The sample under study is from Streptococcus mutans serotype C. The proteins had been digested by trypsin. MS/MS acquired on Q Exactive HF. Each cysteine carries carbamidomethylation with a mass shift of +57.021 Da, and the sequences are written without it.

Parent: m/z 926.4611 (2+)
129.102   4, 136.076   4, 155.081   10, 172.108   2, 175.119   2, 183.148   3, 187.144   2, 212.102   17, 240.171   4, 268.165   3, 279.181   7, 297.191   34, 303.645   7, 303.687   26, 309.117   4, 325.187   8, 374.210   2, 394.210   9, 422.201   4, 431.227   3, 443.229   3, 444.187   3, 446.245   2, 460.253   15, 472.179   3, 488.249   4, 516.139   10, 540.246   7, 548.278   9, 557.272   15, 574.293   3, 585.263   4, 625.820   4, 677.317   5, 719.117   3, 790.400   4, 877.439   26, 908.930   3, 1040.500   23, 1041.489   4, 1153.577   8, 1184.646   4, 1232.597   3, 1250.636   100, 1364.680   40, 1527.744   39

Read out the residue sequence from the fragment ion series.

With m/z 926.4611 and charge 2+, the precursor has a neutral mass of 1850.908 Da.

We read the y series from the C-terminus, starting from water plus a proton (19.018):
y1 175.119: +156.101 = R
y(n) 548.278: +373.159 = an unresolved gap
y(n) 677.317: +129.039 = E
y(n) 790.400: +113.083 = L/I
y(n) 877.439: +87.039 = S
y(n) 1040.500: +163.061 = Y
y(n) 1153.577: +113.077 = L/I
y(n) 1250.636: +97.059 = P
y(n) 1364.680: +114.044 = N
y(n) 1527.744: +163.064 = Y
Step from the final y ion to the whole peptide (MH+): 324.17 = an unresolved gap

Start at 1.007 (a proton) and follow the b series from the N-terminus:
b2 155.081: +154.074 = a gap that could be G + P
b3 212.102: +57.021 = G
b4 325.187: +113.085 = L/I
b5 488.249: +163.062 = Y

These steps get as far as [154.074]GLYNPLYSLE[373.159]R, leaving the gaps open. Each L may be isoleucine.

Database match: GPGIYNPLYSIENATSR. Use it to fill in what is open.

GP accounts for the 154.074 gap (calc. 154.074).
NATS accounts for the 373.159 gap (calc. 373.160).
Total: 1850.916 Da calculated, 1850.908 Da from the precursor.

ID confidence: 0.99
Matched peaks:
- imm Y, 136.076
- b2, 155.081
- y1, 175.119
- b3, 212.102
- int(PGI), 268.165
- a4, 297.191
- b4, 325.187
- int(PLY), 374.210
- int(PGIY), 431.227
- a5, 460.253
- b5, 488.249
- y5, 548.278
- b6-NH3, 585.263
- y11++, 625.820
- y6, 677.317
- y7, 790.400
- y8, 877.439
- y9, 1040.500
- y10, 1153.577
- y11, 1250.636
- y12, 1364.680
- y13, 1527.744